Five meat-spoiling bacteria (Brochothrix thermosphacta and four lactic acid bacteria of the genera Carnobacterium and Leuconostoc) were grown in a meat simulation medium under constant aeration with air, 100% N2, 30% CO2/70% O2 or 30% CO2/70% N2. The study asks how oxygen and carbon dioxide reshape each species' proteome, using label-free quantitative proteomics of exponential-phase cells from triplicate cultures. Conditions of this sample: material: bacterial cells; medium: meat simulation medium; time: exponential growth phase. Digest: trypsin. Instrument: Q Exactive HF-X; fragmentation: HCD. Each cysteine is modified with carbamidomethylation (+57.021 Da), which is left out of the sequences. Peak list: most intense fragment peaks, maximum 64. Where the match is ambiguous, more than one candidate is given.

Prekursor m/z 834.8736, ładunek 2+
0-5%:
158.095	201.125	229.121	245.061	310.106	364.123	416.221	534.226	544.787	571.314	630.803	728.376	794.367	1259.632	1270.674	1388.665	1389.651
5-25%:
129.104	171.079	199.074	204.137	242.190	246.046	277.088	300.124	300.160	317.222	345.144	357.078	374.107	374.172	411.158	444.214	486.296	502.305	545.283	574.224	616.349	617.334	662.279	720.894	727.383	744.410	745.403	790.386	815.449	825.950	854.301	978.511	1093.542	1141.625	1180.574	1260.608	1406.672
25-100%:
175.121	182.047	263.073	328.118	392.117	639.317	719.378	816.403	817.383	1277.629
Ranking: {"DM[+15.9949]EPSDYAQNGQLKG": "99%"}
Modified residues: oxidation on M2
Calculated mass: 1667.7097 Da
Bonds covered: 11 of 14
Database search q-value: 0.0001
Residues whose order the peaks leave open: D1-M2, G11-Q12, K14-G15
Interpreted peaks: 199.07 [b(2)-CH4SO], 204.14 [y(2)], 242.19 [int(LK)], 245.06 [b(2)-H2O], 263.07 [b(2)], 277.09 [int(M[+15.9949]E)], 300.12 [int(PSD)], 317.22 [y(3)], 328.12 [b(3)-CH4SO], 364.12 [a(3)], 374.11 [b(3)-H2O], 392.12 [b(3)], 502.31 [y(5)], 534.23 [int(PSDYA)], 616.35 [y(6)], 630.80 [y(12)-NH3^2], 639.32 [y(12)^2], 727.38 [y(7)-NH3], 744.41 [y(7)], 815.45 [y(8)], 854.30 [b(7)], 978.51 [y(9)], 1093.54 [y(10)], 1180.57 [y(11)], 1260.61 [y(12)-NH3], 1277.63 [y(12)], 1388.67 [y(13)-H2O], 1389.65 [y(13)-NH3], 1406.67 [y(13)]